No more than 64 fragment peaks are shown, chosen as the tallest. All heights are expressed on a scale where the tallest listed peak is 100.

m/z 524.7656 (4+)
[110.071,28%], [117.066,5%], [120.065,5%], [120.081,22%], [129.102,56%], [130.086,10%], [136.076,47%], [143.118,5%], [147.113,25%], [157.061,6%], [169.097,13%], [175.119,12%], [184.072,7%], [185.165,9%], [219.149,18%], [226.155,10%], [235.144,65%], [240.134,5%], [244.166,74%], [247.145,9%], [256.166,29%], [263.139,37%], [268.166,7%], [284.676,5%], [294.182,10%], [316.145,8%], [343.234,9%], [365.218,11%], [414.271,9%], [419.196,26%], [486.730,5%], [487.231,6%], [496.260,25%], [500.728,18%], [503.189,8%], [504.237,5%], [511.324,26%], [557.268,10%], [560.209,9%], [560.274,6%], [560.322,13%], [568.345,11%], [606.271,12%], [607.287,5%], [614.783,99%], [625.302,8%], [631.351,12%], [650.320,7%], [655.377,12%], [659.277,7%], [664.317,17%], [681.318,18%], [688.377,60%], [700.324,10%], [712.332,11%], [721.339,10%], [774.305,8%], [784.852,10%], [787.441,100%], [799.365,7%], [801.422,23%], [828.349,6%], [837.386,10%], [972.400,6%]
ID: KQEEGGAHYLDVNSGPAVPK, 0.99
PTMs: none
Chemical formula: C91H142N26O31
Share of listed intensity explained: 54%
Bond coverage: 13 of 19
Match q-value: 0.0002
Cleavage: one end was not made by the enzyme
Peak identities:
[110.071,28%] = Imm-H, [117.066,5%] = unknown, [120.065,5%] = unknown, [120.081,22%] = b2-H2O++, [129.102,56%] = y1-H2O, [130.086,10%] = y1-NH3, [136.076,47%] = Imm-Y, [143.118,5%] = unknown, [147.113,25%] = y1, [157.061,6%] = unknown, [169.097,13%] = int PA, [175.119,12%] = unknown, [184.072,7%] = unknown, [185.165,9%] = unknown, [219.149,18%] = unknown, [226.155,10%] = y2-H2O, [235.144,65%] = unknown, [240.134,5%] = b2-NH3, [244.166,74%] = y2, [247.145,9%] = unknown, [256.166,29%] = y5++, [263.139,37%] = unknown, [268.166,7%] = int PAV, [284.676,5%] = y6++, [294.182,10%] = unknown, [316.145,8%] = unknown, [343.234,9%] = y3, [365.218,11%] = int PAVP, [414.271,9%] = y4, [419.196,26%] = b8++, [486.730,5%] = unknown, [487.231,6%] = unknown, [496.260,25%] = unknown, [500.728,18%] = b9++, [503.189,8%] = unknown, [504.237,5%] = unknown, [511.324,26%] = y5, [557.268,10%] = b10++, [560.209,9%] = unknown, [560.274,6%] = unknown, [560.322,13%] = unknown, [568.345,11%] = y6, [606.271,12%] = b11-NH3++, [607.287,5%] = unknown, [614.783,99%] = b11++, [625.302,8%] = unknown, [631.351,12%] = unknown, [650.320,7%] = unknown, [655.377,12%] = y7, [659.277,7%] = unknown, [664.317,17%] = b12++, [681.318,18%] = unknown, [688.377,60%] = unknown, [700.324,10%] = b7, [712.332,11%] = b13-H2O++, [721.339,10%] = b13++, [774.305,8%] = unknown, [784.852,10%] = b15-NH3++, [787.441,100%] = unknown, [799.365,7%] = unknown, [801.422,23%] = unknown, [828.349,6%] = unknown, [837.386,10%] = b8, [972.400,6%] = unknown

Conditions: The proteins had been digested by trypsin. Acquired on Orbitrap Exploris 480 with HCD.